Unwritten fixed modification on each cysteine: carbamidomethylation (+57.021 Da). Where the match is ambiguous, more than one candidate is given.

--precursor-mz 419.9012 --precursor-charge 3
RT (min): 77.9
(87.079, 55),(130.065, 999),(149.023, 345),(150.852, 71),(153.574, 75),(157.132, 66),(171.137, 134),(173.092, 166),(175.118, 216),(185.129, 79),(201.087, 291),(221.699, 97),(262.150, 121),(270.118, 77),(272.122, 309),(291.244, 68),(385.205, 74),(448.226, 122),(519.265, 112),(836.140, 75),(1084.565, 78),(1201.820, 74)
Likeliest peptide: AEALLQLAWSR
ID confidence: 99%
Elemental formula: C57H92N16O16
Mass error: -4.7 ppm
Share of listed intensity explained: 38%
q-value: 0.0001
Source protein: Uncharacterized protein (NITMOv2_4591, A0A0K2GJ39)
Organism: Nitrospira moscoviensis
Precursor neutral mass: 1256.682 Da
Residues whose order the peaks leave open: A1-E2, L5-L7
Matched peaks:
175.12	y1
262.15	y2
448.23	y3
519.27	y4
201.09	b2
272.12	b3
385.21	b4
173.09	a2

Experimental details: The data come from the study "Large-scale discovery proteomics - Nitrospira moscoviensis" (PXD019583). The sample was prepared from Nitrospira moscoviensis. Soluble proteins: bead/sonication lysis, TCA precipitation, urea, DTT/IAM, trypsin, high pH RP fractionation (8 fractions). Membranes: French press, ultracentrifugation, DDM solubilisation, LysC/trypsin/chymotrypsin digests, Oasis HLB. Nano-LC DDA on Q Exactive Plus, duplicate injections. The sample: run type: fraction series; strain: M-1; genome: NZ_CP011801.1; material: cells; medium: NOB mineral salts medium with nitrite; setting: membrane bioreactor, steady state; extract: soluble protein fraction, high pH reversed-phase fractionated; fraction: high pH fraction 7. Digest: trypsin.